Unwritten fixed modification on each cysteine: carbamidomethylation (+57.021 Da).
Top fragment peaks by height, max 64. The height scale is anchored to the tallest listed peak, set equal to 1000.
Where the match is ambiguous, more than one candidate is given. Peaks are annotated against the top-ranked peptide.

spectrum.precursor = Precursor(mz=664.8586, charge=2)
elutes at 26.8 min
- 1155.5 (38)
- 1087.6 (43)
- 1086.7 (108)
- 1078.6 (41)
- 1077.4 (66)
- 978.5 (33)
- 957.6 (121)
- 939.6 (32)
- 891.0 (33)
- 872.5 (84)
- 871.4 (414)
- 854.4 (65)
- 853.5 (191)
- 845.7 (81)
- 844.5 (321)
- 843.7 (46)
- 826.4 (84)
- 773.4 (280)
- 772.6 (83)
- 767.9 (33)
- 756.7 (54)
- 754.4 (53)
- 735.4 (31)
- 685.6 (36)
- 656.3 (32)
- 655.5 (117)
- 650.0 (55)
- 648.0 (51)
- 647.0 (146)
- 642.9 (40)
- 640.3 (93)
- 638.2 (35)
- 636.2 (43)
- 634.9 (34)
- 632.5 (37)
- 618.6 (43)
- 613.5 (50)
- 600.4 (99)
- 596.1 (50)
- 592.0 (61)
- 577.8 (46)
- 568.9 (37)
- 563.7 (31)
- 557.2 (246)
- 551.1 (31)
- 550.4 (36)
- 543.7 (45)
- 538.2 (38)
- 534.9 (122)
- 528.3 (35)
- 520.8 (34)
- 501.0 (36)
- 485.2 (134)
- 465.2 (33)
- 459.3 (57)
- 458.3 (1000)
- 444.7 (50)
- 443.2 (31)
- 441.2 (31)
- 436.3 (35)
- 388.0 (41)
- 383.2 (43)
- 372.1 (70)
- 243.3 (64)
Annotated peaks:
- y4, 458.3
- b8, 871.4
- y8, 844.5
- y7, 773.4
- y5, 557.2
- b8-18, 853.5
- b4, 485.2
- y10-18(2+), 534.9
- y9, 957.6
- y10, 1086.7
- b8 iso1, 872.5
- y8-18, 826.4
- b7, 772.6
- y8 iso1, 845.7
- b3, 372.1
- b8-18 iso1, 854.4
- b2, 243.3
- y4 iso1, 459.3
- b7-18, 754.4
- y10 iso1, 1087.6
- b5-18, 538.2
- a5, 528.3
- y9-18, 939.6
- y4-17, 441.2
Plausible peptides:
- LEEIADTVPVSR [0.99]
Calculated monoisotopic mass: 1327.6983 Da
Mass error: +3.2 ppm
Share of listed intensity explained: 66%
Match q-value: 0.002
Protein: T-complex protein 1 subunit epsilon (Tb11.01.5860, Q382B2)
Position in protein: 144-155
Organism: Trypanosoma brucei
Observed mass: 1327.703 Da
Order not shown by the fragments: L1-E2, D6-T7, P9-R12

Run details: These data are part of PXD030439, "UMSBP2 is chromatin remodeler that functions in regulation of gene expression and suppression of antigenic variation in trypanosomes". The sample material stems from Trypanosoma brucei. Conditions of this sample: material: cell lysate; treatment: affinity pull-down with TbUMSBP2 bait; extract: high-salt eluate, SDS-PAGE gel band, tryptic digest. Peptides were produced with trypsin as the protease. Instrument: LTQ Orbitrap; fragmentation: CID. MS2 resolution: low (0.5 m/z tolerance).